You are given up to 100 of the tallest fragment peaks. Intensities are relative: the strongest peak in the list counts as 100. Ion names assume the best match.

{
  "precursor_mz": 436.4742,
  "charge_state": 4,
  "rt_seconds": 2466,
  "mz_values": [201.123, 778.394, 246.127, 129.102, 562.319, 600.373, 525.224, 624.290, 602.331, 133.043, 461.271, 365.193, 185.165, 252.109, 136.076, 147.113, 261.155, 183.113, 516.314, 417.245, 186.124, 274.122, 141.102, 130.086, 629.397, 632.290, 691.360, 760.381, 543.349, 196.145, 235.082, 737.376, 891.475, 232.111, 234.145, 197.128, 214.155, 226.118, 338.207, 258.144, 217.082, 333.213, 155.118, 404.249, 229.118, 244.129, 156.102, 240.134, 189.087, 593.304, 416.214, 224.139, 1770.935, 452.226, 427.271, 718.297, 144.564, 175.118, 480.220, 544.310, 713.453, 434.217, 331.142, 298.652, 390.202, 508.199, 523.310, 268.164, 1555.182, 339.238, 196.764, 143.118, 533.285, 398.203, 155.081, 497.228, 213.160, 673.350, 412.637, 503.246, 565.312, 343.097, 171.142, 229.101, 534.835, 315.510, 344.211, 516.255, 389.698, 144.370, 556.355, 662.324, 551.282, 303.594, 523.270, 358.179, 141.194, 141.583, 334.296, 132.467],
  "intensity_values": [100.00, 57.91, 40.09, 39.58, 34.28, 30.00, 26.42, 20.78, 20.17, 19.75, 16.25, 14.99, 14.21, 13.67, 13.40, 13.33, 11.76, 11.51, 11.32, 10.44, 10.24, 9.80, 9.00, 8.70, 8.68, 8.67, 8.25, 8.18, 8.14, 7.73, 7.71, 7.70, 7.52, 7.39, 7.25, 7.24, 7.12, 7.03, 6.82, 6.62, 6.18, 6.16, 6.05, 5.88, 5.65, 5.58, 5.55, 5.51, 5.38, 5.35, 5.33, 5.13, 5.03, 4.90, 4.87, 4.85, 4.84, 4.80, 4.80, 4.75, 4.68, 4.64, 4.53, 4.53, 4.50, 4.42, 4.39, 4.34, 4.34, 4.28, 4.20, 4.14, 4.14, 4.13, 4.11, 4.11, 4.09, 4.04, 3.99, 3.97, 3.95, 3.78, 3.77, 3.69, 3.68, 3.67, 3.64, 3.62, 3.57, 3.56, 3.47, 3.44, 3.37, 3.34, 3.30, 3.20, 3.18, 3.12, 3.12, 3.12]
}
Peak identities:
ion	m/z
a2+	201.123
y7+	778.394
y1-H2O+	129.102
y5+	562.319
NHIC[Carbamidomethyl] internal	525.224
immonium C(cam)	133.043
y4+	461.271
LNH internal	365.193
y1+	147.113
y1-NH3+	130.086
y6+	691.360
y7-H2O+	760.381
y8+	891.475
y2-H2O+	258.144
y3+	404.249
b2+	229.118
b5+	593.304
ETGK internal	416.214
a4+	452.226
b4+	480.220
y5-H2O+	544.310
y6-H2O+	673.350
a5+	565.312
y7++	389.698
Candidates:
* DLNHIC[Carbamidomethyl]VISETGKEK - 0.99
Calculated monoisotopic mass: 1741.8669 Da
Intensity explained: 44%
Backbone bonds with an ion: 10 of 14
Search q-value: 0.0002
Order taken from the database: D1-L2, N3-H4, C6-V7, K13-E14

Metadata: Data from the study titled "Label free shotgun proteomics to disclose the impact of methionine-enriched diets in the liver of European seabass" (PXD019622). The sample is from Dicentrarchus labrax. Sample conditions: material: liver; time: 85 days of feeding. Digestion of the proteins employed trypsin. Acquired on Q Exactive.